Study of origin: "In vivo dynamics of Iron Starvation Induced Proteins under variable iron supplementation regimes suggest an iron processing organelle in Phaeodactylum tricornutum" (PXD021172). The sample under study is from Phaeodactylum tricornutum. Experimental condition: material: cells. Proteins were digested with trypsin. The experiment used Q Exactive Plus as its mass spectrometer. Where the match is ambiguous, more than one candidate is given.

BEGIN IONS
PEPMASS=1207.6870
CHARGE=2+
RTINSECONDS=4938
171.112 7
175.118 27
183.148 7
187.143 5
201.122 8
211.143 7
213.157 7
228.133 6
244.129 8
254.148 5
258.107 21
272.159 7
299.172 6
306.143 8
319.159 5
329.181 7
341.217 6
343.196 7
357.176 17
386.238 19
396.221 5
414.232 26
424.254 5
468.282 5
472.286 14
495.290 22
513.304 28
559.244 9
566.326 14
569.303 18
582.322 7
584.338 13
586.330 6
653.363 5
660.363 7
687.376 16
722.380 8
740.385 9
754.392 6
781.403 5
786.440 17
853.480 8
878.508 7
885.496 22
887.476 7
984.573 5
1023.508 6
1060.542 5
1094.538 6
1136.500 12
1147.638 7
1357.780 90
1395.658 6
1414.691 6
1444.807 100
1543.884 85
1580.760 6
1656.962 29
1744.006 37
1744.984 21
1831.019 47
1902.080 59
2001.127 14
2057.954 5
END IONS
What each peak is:
- 171.11: internal GL
- 175.12: y1
- 183.15: internal PI-CO
- 201.12: internal SI
- 211.14: internal PI
- 213.16: internal LV
- 244.13: b3
- 254.15: internal TGL-H2O
- 272.16: internal TGL
- 341.22: internal GLVA
- 343.20: internal ATGL
- 386.24: a5
- 396.22: b5-H2O
- 414.23: b5
- 472.29: y4
- 495.29: b6-H2O
- 513.30: b6
- 566.33: b7-H2O
- 569.30: y5-NH3
- 584.34: b7
- 586.33: y5
- 653.36: b8-H2O
- 687.38: y6
- 740.39: b9-H2O
- 786.44: y7
- 853.48: b10-H2O
- 984.57: y9
- 1147.64: y10
- 1357.78: y12
- 1444.81: y13
- 1543.88: y14
- 1656.96: y15
- 1744.01: y16
- 1831.02: y17
- 1902.08: y18
- 2001.13: y19
Best match: AATGLVASSIVSPIYVVVTNPLSR
P(correct): 99%
Not ruled out: nothing close
Calculated mass: 2413.3581 Da
Precursor error: +0.6 ppm
Intensity explained: 77%
Bonds covered: 16 of 23
Order taken from the database: A1-T3, G4-L5, P13-I14, P21-S23